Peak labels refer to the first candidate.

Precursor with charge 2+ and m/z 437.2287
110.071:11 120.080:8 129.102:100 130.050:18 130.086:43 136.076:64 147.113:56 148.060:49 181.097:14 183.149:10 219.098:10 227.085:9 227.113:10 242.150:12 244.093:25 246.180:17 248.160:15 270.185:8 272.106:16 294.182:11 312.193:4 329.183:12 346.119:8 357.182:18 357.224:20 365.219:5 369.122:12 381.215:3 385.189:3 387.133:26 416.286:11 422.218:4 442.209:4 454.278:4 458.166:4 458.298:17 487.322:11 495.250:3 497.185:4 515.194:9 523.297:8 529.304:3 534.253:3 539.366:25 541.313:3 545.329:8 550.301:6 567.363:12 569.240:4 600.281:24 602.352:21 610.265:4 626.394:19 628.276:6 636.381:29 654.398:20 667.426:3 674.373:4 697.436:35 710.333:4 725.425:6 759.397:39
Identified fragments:
y1	147.113
y2	246.180
y4	416.286
y5	487.322
y6	602.352
b2	272.106
b3	387.133
b4	458.166
b5	515.194
b6	628.276
y1-H2O	129.102
y1-NH3	130.086
b3-H2O	369.122
b5-H2O	497.185
b6-H2O	610.265
a6	600.281
int(AGL)	242.150
int(DAG)	244.093
Assignment: C(pyrocam)KDAGLVK (75%) / something else (25%)

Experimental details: The specimen is from Mus musculus. Sample details: material: small intestine-derived extracellular vesicles; treatment: high-fat diet; extract: ultracentrifugation and sucrose cushion EV pellet. Digestion: trypsin. Acquisition instrument: Q Exactive HF.